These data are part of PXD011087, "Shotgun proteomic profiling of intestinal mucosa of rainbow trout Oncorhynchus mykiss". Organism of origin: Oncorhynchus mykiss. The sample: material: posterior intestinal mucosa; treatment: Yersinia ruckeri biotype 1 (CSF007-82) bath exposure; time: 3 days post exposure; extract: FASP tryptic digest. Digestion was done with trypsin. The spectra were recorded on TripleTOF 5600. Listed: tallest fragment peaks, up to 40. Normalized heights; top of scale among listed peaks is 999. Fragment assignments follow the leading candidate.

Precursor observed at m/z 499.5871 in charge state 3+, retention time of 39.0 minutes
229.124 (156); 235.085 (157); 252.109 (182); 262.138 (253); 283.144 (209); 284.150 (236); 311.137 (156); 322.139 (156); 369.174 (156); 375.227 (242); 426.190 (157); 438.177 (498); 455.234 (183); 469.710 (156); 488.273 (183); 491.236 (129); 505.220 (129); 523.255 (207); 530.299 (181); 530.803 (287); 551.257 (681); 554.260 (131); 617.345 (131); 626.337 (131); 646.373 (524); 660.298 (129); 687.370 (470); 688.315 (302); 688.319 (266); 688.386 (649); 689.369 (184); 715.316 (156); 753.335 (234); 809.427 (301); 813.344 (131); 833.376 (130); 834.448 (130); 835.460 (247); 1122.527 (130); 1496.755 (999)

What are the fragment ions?
| m/z | ion |
|---|---|
| 262.14 | y2 |
| 375.23 | y3 |
| 646.37 | y6 |
| 809.43 | y7 |
| 530.30 | y9^2+ |
| 252.11 | b2 |
| 438.18 | b4 |
| 551.26 | b5 |
| 688.32 | b6 |
| 426.19 | b7^2+ |
| 469.71 | b8^2+ |
| 505.22 | b9^2+ |
| 1122.53 | b10 |
| 235.09 | b2-NH3 |
| 833.38 | b7-H2O |
| 1496.76 | precursor |
| 322.14 | int(YSA) |

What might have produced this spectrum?
- HNADLHYSAILDK | confident

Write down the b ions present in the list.
b2, b4, b5, b6, b7, b8, b9 and b10.

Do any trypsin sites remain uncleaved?
The peptide contains none.